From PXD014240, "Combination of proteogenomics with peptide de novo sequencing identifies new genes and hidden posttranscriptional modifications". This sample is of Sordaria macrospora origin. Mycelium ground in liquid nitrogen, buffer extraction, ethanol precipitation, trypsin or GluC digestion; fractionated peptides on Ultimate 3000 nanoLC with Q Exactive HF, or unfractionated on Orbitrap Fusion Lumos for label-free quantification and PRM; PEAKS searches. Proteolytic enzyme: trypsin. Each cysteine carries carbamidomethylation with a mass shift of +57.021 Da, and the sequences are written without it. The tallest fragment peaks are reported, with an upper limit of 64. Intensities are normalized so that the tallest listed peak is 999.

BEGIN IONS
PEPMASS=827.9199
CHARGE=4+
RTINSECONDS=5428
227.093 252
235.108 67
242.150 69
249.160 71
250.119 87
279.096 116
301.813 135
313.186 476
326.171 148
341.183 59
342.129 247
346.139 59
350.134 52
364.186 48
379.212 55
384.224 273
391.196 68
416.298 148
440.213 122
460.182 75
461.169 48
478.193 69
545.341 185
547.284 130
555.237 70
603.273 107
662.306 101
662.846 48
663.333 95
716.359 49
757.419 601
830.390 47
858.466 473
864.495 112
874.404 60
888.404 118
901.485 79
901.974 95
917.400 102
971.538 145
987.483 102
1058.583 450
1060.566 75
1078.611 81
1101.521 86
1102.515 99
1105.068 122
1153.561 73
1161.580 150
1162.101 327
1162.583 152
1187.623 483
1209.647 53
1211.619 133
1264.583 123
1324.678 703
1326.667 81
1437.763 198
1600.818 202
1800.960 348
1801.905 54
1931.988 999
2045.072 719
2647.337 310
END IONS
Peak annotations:
m/z 235.108: internal-AY
m/z 242.150: internal-LQ
m/z 279.096: internal-YD
m/z 313.186: b3
m/z 326.171: internal-PEV
m/z 342.129: internal-DPE
m/z 350.134: internal-AYD
m/z 364.186: internal-SLY
m/z 379.212: y6^2+
m/z 384.224: b4
m/z 391.196: internal-NYL
m/z 416.298: y3
m/z 440.213: internal-PEVN
m/z 478.193: internal-QAYD
m/z 545.341: y4
m/z 547.284: b5
m/z 603.273: internal-PEVNY
m/z 662.306: b6
m/z 662.846: y11^2+
m/z 716.359: internal-PEVNYL
m/z 757.419: y6
m/z 858.466: y7
m/z 888.404: b8
m/z 971.538: y8
m/z 987.483: b9
m/z 1058.583: y9
m/z 1101.521: b10
m/z 1161.580: y19^2+
m/z 1187.623: y10
m/z 1264.583: b11
m/z 1324.678: y11
m/z 1437.763: y12
m/z 1600.818: y13
m/z 1800.960: y15
m/z 1931.988: y16
m/z 2045.072: y17
m/z 2647.337: y22
Proposed peptide: ALQAYDPEVNYLMSLYLHESITPDEIRK
Probability: 99%
Mods: none | Monoisotopic mass: 3307.6435 Da | Intensity explained: 77% | Backbone bonds with an ion: 20 of 27 | Source protein: dihydroorotase (SMACR_05564, A0A8S8ZXF4) | Observed mass: 3307.650 Da | Order not shown by the fragments: A1-Q3, P7-E8, S14-L15, P23-D24, I26-K28